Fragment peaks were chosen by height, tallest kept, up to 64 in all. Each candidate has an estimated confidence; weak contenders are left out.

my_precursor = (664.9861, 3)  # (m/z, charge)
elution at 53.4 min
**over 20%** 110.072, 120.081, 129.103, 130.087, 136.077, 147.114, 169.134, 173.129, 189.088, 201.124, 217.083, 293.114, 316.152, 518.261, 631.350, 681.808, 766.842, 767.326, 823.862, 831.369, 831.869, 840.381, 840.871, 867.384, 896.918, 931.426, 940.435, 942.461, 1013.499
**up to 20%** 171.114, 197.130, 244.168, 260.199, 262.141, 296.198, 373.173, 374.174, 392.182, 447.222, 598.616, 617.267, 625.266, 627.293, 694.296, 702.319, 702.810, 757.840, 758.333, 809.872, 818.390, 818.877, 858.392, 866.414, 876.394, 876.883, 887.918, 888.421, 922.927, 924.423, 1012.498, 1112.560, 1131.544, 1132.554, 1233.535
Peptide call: ISIFEAVHGSAPDIAGQDK and a calcium ion in place of two protons (+37.947 Da), position not fixed by the fragments
Probability: 0.90
Protein: Isocitrate dehydrogenase [NAD] subunit 2, mitochondrial (IDH2, P28241)
Protein positions: 289-307
Species: Saccharomyces cerevisiae
Annotation: 110.072 imm. H, 120.081 imm. F, 129.103 y1-H2O, 130.087 y1-NH3, 147.114 y1, 171.114 int(AV), 173.129 a2, 201.124 b2, 262.141 y2, 296.198 b3-H2O, 373.173 y3-NH3, 447.222 y4, 518.261 y5, 617.267 y12^2, 627.293 y18^3, 631.350 y6, 681.808 b13^2, 702.319 y14^2, 757.840 y15-H2O^2, 758.333 y15-NH3^2, 766.842 y15^2, 831.369 y16-H2O^2, 831.869 y16-NH3^2, 840.381 y16^2, 866.414 b17^2, 887.918 y17-H2O^2, 888.421 y17-H2O^2+i, 896.918 y17^2, 931.426 y18-H2O^2, 940.435 y18^2, 1233.535 y12

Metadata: The origin of the sample is Saccharomyces cerevisiae. Recorded for this sample: material: mitochondria; genotype: fmp40 deletion; method: Orbitrap Exploris 480, DDA positive mode. The enzyme used for digestion was trypsin. Peptides were fragmented with HCD.